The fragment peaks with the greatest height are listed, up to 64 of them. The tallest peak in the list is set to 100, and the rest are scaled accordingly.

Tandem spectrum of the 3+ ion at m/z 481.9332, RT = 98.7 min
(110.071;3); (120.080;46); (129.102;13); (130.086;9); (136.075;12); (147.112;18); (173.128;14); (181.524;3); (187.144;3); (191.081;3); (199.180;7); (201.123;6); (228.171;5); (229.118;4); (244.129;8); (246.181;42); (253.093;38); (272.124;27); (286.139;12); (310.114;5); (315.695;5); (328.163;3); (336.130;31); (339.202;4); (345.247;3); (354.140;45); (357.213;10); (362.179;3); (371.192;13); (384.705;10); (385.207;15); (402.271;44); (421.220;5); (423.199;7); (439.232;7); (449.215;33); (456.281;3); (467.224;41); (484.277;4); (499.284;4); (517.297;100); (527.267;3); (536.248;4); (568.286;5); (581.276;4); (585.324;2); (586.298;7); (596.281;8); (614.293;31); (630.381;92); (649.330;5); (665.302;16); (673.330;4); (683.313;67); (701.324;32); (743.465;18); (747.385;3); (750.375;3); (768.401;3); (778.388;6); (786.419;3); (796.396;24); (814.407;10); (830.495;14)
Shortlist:
- DHTIFSLIDGVVK: 99%
Monoisotopic mass: 1442.7769 Da
Intensity explained: 86%
Protein: Large ribosomal subunit protein bL27c (KIW84_056036, A0A9D5AM20)
Protein's organism: Pisum sativum
Annotation: y1 (147.112), y2 (246.181), y3 (345.247), y3^2 (173.128), y4 (402.271), y5 (517.297), y6 (630.381), y6^2 (315.695), y7 (743.465), y8 (830.495), b2 (253.093), b3 (354.140), b4 (467.224), b5 (614.293), b6 (701.324), b7 (814.407), y1-H2O (129.102), y1-NH3 (130.086), y2-H2O (228.171), y5-H2O (499.284), b3-H2O (336.130), b4-H2O (449.215), b5-H2O (596.281), b6-H2O (683.313), b7-H2O (796.396), a4 (439.232), a5 (586.298), a6 (673.330), a7 (786.419), SL internal (201.123), ID internal (229.118), DGV internal (272.124), IDG internal (286.139), DGVV internal (371.192), IDGV internal (385.207), H immonium (110.071), F immonium (120.080)

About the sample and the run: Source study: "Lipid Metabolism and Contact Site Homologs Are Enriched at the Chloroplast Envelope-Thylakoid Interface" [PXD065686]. Species: Lathyrus oleraceus. Experimental condition: material: chloroplast membrane fraction; extract: sucrose gradient membrane fraction, in-gel tryptic digest. The proteins had been digested by trypsin. Instrument = Orbitrap Eclipse.